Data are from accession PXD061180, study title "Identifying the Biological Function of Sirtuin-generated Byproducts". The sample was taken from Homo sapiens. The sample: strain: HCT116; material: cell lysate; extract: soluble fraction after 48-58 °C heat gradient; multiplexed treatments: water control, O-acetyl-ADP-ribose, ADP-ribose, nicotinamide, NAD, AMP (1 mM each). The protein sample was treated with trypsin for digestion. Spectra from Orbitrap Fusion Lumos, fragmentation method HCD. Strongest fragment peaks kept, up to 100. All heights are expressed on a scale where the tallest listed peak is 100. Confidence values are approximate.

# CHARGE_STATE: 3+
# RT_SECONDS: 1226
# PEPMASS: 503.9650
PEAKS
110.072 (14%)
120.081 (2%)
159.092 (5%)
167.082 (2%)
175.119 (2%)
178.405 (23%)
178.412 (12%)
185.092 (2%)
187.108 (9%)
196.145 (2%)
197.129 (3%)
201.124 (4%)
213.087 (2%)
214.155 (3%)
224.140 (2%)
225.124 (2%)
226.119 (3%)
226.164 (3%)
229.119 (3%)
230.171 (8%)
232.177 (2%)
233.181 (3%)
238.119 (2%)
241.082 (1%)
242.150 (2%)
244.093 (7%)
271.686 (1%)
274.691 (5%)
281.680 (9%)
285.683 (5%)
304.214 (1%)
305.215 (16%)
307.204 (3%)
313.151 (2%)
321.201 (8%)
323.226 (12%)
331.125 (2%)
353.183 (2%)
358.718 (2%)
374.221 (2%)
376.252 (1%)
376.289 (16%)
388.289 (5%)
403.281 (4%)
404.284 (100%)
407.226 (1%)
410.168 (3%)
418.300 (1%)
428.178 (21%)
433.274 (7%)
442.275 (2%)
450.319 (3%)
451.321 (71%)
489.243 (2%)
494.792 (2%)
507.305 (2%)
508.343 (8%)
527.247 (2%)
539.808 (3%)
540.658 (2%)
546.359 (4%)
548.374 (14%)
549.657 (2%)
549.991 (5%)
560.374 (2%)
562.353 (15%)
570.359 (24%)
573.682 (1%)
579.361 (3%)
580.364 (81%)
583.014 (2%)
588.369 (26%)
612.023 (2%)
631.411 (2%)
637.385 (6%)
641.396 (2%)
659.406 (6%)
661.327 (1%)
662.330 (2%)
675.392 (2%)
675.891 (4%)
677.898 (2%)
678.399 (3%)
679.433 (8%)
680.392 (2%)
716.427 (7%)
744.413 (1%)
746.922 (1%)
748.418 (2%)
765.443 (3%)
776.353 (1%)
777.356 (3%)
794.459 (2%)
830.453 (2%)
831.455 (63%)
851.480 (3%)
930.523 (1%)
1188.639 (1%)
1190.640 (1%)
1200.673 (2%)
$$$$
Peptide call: (tmtpro)-VPSAGDVEK(tmtpro)
Assignment confidence: very strong, 99%
Mods: a TMTpro tag on the N-terminus and a TMTpro tag on K9 | Precursor error: +2.4 ppm | Share of listed intensity explained: 65% | From protein: Mitochondrial import receptor subunit TOM34 (TOMM34, Q15785) | Organism: Homo sapiens | Precursor neutral mass: 1508.873 Da
Peak annotations: 451.321 (y1), 226.164 (y1^2), 580.364 (y2), 679.433 (y3), 794.459 (y4), 851.480 (y5), 404.284 (b1), 588.369 (b3), 659.406 (b4), 716.427 (b5), 831.455 (b6), 930.523 (b7), 562.353 (y2-H2O), 281.680 (y2-H2O^2), 570.359 (b3-H2O), 641.396 (b4-H2O), 376.289 (a1), 560.374 (a3), 631.411 (a4), 167.082 (int PS-H2O), 185.092 (int PS), 201.124 (int VE-CO), 229.119 (int VE), 244.093 (int AGD), 313.151 (int PSAG), 331.125 (int SAGD), 428.178 (int PSAGD), 527.247 (int PSAGDV), 305.215 (whole tag)